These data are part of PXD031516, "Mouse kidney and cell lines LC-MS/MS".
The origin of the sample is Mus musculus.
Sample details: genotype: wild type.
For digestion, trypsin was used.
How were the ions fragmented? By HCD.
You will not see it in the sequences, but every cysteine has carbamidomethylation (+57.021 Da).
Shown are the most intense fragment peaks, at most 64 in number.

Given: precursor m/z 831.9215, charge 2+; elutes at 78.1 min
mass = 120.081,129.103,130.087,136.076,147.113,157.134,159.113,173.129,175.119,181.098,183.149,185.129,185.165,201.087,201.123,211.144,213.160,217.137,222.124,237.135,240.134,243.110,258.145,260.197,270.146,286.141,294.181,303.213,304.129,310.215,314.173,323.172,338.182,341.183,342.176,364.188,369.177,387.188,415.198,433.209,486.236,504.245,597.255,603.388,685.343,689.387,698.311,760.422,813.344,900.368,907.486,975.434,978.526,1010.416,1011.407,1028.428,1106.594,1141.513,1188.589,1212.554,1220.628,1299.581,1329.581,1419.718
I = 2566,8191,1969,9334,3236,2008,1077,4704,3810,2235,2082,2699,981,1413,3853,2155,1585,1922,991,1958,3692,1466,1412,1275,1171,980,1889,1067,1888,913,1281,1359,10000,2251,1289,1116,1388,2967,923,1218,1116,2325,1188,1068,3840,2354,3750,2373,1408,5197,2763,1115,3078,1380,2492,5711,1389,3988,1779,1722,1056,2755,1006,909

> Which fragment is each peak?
{"Imm-F": 120.081, "y1-H2O": 129.103, "y1-NH3": 130.087, "y1": 147.113, "a2": 157.134, "b2": 185.129, "b3": 314.173, "b6-NH3": 597.255, "y7": 689.387, "y8": 760.422, "y9": 907.486, "y10": 978.526, "y12": 1106.594, "y13": 1220.628}

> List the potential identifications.
IAEENGAAFAGGTDLVK
Est. probability: 98%

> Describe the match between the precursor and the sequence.
The theoretical m/z is 831.9203, which gives an error of +1.4 ppm.

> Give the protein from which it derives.
Large ribosomal subunit protein uL1m (Mrpl1, Q99N96), residues 174 to 190.